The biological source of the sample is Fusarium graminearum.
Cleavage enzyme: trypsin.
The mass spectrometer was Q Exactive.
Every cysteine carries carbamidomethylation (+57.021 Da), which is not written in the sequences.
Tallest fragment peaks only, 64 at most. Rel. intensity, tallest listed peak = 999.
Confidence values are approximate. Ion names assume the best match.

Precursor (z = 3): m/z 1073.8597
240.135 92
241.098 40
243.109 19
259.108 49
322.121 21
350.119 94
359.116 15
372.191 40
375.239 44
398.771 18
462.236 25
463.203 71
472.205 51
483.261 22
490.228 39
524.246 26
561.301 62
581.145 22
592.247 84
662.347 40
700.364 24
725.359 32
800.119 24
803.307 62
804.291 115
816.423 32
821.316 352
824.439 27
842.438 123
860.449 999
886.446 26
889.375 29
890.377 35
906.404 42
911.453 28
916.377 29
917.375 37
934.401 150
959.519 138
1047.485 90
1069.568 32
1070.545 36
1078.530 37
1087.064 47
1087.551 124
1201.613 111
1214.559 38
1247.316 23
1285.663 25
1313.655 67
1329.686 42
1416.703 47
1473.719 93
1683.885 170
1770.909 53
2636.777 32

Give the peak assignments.
y3 +TVR at 375.239; y5 +GE at 561.301; y6 +T at 662.347; y8 +PT at 860.449; y9 +V at 959.519; y11 +NQ at 1201.613; y12 +Q at 1329.686; y13 +S at 1416.703; y14 +G at 1473.719; y16 +PL at 1683.885; y16(2+) at 842.438; y17 +S at 1770.909; y21(2+) at 1087.064; b2 +(+42.01)-FC at 350.119; b3 +L at 463.203; b4 +E at 592.247; b6 +ND at 821.316; b7 +I at 934.401; b8 +L at 1047.485; y10-18 at 1069.568; y10-17 at 1070.545; y21-17(2+) at 1078.530; b6-18 at 803.307; b6-17 at 804.291; b7-18 at 916.377; b7-17 at 917.375; a2 at 322.121; a7 at 906.404; internal PAA at 240.135; internal QN at 243.109; internal LEND at 472.205; internal PLGSQ at 483.261; internal PAAYS at 490.228

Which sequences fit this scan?
(+42.01)-FCLENDILPAAYSPLGSQNQVPTTGETVR
Match confidence: highly likely

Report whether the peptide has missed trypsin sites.
Zero.

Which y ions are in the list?
y3, y5, y6, y8, y9, y11, y12, y13, y14, y16, y17 and y21.

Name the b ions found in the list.
b2, b3, b4, b6, b7 and b8.